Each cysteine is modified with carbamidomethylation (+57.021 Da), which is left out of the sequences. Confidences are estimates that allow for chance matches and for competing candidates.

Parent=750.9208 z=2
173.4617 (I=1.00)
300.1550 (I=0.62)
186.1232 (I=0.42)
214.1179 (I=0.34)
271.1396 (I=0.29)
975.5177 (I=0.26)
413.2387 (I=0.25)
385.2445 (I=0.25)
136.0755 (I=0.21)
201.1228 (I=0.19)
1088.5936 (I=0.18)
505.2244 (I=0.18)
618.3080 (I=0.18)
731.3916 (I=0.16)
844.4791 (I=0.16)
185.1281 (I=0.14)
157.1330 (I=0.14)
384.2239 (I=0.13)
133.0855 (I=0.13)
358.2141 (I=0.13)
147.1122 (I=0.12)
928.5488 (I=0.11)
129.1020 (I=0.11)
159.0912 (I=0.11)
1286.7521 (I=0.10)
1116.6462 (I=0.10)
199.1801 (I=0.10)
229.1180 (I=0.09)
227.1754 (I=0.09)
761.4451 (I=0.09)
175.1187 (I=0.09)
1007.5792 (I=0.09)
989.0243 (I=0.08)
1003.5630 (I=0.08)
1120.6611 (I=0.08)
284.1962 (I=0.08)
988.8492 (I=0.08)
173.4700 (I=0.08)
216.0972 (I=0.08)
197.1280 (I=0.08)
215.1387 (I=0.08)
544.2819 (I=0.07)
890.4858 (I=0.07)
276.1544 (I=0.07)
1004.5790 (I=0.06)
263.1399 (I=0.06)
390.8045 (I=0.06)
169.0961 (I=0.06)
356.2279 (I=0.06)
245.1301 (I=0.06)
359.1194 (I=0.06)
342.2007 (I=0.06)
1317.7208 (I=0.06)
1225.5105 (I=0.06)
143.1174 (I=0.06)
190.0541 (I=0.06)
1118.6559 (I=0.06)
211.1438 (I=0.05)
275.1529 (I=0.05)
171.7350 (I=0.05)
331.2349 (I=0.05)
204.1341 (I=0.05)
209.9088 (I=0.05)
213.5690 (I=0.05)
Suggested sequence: LADIIMILINDEK [near certain, 99%]
Elemental formula: C67H117N15O21S
Calculated mass: 1499.8269 Da
Explained intensity: 36%
Bond coverage: 10 of 12
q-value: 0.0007
Neutral mass: 1499.827 Da
Stretches of unproven order: L1-A2, N10-D11
Assigned peaks:
129.1020: y1-H2O
147.1122: y1
157.1330: a2
185.1281: b2
276.1544: y2
300.1550: b3
342.2007: internal DII
358.2141: internal IIM
359.1194: internal NDE
385.2445: a4
413.2387: b4
505.2244: y4
618.3080: y5
731.3916: y6
844.4791: y7
975.5177: y8
1088.5936: y9

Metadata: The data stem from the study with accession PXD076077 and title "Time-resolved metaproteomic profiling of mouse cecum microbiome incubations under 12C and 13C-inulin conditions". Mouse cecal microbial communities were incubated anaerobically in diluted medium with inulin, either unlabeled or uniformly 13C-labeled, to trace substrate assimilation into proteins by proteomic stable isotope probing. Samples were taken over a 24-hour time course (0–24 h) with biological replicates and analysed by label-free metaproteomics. Enzyme used for proteolysis: trypsin. Tandem mass spectra were obtained on Orbitrap Fusion by means of HCD fragmentation.